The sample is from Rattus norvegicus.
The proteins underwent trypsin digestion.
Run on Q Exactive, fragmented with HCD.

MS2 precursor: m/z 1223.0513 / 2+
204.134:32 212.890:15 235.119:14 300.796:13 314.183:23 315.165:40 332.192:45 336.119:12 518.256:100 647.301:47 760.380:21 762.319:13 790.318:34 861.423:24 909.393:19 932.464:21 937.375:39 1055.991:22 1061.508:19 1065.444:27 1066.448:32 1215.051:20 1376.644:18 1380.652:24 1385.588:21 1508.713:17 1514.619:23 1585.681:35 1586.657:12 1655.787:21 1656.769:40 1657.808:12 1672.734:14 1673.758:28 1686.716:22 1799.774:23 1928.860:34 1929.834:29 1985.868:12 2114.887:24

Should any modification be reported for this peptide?
No, nothing to report.

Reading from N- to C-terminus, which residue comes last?
K, lysine.

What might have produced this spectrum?
1. GYDYGPHFQGVYEATLEGEQGK: 0.99

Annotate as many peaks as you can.
y2 = 204.134 | y3 = 332.192 | y5 = 518.256 | y6 = 647.301 | y7 = 760.380 | y8 = 861.423 | y9 = 932.464 | y10 = 1061.508 | y13 = 1380.652 | y14 = 1508.713 | y15 = 1655.787 | b3 = 336.119 | b7 = 790.318 | b8 = 937.375 | b9 = 1065.444 | y3-H2O = 314.183 | y3-NH3 = 315.165 | a7 = 762.319 | internal-PH = 235.119 | b9 isotope = 1066.448

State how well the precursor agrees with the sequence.
Compared with the calculated m/z (1223.0533), the error amounts to -1.6 ppm.

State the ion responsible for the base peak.
m/z 518.256 is due to y5, that is, the last 5 residues (GEQGK), charge 1+.